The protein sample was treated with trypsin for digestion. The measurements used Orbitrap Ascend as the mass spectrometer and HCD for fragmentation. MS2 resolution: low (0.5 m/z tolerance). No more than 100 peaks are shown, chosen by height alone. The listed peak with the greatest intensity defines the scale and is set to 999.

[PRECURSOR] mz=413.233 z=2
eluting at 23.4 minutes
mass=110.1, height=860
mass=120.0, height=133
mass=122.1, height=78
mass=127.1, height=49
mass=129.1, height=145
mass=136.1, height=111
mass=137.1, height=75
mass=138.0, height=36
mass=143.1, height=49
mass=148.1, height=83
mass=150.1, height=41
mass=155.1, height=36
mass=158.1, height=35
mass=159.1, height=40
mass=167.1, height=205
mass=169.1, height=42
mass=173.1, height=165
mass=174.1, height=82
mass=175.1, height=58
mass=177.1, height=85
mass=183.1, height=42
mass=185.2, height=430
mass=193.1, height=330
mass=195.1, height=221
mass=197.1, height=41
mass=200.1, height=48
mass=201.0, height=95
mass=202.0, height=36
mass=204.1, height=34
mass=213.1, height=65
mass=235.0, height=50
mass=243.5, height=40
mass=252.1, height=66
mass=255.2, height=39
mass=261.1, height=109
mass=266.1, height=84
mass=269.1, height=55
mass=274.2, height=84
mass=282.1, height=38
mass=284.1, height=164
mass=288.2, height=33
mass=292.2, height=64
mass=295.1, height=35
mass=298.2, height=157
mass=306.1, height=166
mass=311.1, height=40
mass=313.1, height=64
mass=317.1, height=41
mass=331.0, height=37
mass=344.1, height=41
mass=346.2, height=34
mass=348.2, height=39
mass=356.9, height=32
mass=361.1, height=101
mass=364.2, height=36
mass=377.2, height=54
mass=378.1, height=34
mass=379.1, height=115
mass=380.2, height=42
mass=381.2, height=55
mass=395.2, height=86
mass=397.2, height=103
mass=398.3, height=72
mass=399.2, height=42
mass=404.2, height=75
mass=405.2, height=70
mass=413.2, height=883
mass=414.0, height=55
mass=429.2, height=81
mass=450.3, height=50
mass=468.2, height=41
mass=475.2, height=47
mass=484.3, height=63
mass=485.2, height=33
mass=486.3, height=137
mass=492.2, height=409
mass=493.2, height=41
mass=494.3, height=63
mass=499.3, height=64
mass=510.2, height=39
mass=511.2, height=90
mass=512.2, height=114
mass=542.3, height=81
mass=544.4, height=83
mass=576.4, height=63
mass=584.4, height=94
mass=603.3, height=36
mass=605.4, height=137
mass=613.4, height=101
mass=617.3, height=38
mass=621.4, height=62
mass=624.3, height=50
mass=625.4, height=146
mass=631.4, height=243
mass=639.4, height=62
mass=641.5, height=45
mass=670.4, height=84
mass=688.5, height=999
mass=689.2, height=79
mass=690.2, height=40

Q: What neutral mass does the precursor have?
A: 824.451 Da; that is (m/z − 1.00728) times 2.

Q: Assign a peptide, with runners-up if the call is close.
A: HGSFLVR[Label:13C(6)15N(4)]
Match probability: 0.99

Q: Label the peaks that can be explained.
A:
120.0: F immonium
167.1: a2 or y1-H2O
177.1: b2-H2O
185.2: y1
195.1: b2
266.1: y2-H2O
282.1: b3
284.1: y2
397.2: y3
429.2: b4
542.3: b5
544.4: y4
613.4: y5-H2O or a6
631.4: y5
641.5: b6
670.4: y6-H2O
688.5: y6